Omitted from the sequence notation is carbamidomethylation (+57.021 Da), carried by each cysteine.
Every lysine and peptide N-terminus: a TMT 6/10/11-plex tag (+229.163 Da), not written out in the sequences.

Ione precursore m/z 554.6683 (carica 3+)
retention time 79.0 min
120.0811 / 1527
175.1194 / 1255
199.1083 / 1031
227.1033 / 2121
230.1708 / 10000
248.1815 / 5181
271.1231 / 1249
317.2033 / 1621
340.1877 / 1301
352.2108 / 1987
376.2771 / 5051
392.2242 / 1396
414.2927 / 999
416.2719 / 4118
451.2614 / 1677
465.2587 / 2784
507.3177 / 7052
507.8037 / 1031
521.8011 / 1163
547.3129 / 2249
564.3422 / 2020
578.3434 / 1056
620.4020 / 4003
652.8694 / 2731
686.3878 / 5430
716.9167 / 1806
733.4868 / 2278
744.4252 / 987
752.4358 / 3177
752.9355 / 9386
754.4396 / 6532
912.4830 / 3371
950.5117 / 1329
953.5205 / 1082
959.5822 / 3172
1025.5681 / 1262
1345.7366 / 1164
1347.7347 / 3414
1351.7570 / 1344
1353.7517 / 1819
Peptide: SVMRPELIMK, 99%
Mods: only the fixed ones
Formula: C68[13C]8H134N16[15N]2O18S2
Matched intensity: 56%
Bonds covered: 8 of 9
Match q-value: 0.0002
Protein match: V-type proton ATPase 16 kDa proteolipid subunit c (Atp6v0c, P63082)
Residues: 45-54
Stretches of unproven order: P5-E6
Marked peaks: 199.1083 [int PE-CO] | 227.1033 [int PE] | 230.1708 [intact tag] | 317.2033 [b1] | 340.1877 [int PEL] | 352.2108 [b4++] | 376.2771 [y1] | 392.2242 [b5-NH3++] | 416.2719 [b2] | 465.2587 [b6++] | 507.3177 [y2] | 521.8011 [b7++] | 547.3129 [b3] | 578.3434 [b8++] | 620.4020 [y3] | 686.3878 [b4-NH3] | 733.4868 [y4] | 912.4830 [b6-NH3] | 959.5822 [y6] | 1025.5681 [b7-NH3]

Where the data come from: Sample source (organism): Mus musculus. The sample: material: spinal cord, Triton X-100 insoluble fraction; extract: 0.5% Triton X-100 insoluble fraction. The peptides come from proteins digested with trypsin. Analysis was carried out on Orbitrap Fusion Lumos.